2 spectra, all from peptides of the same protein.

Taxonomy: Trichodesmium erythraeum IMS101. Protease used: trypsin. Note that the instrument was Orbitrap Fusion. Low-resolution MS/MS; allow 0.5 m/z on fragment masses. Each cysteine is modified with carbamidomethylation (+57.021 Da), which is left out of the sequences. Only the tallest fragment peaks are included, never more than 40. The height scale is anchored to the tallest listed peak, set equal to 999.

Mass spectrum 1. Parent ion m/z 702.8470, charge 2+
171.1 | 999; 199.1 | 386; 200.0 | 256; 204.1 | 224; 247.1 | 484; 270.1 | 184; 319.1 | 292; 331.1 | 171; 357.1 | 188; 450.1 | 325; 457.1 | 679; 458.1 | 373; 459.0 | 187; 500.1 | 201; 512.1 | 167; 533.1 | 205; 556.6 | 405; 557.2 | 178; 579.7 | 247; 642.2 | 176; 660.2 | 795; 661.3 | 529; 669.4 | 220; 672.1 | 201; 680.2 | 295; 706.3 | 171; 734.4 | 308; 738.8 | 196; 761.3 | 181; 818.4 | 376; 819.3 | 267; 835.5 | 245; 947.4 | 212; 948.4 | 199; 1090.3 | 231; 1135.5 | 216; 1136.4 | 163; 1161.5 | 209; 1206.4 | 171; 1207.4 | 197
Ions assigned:
204.1,y2
319.1,y3
450.1,y4
660.2,y6
761.3,y7
818.4,y8
947.4,y9
1135.5,y11
1206.4,y12
199.1,b2
270.1,b3
642.2,y6-H2O
171.1,a2
1136.4,y11 M+1
Top hit: VVAGMEGTPLMDGK (near certain, 99%)

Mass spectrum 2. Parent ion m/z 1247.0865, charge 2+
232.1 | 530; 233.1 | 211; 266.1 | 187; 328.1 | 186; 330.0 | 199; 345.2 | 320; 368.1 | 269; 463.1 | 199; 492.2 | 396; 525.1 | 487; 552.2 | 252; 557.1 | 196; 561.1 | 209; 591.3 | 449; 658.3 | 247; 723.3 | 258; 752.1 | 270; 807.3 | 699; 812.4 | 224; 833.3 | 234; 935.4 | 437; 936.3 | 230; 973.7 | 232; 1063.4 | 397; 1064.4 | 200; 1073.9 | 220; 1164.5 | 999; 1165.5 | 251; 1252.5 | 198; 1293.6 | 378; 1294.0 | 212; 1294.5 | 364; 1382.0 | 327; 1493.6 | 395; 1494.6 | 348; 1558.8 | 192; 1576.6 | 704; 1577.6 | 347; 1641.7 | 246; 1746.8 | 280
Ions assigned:
232.1,y2
345.2,y3
492.2,y4
591.3,y5
807.3,y7
935.4,y8
1063.4,y9
1164.5,y10
1293.6,y11
1493.6,y13
368.1,b3
328.1,y3-NH3
552.2,b5-H2O
936.3,y8 M+1
1064.4,y9 M+1
1165.5,y10 M+1
1494.6,y13 M+1
Top hit: YGM(+15.99)SDLGLM(+15.99)SLETQQSEVFLGR (near certain, 99%)

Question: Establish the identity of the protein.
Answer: ATP-dependent zinc metalloprotease FtsH (ftsH, Q10W04).

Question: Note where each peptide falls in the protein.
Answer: VVAGMEGTPLMDGK (413-426), YGMSDLGLMSLETQQSEVFLGR (527-548).

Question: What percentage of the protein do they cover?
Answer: The peptides cover 36 of the 628 residues, i.e. 6%.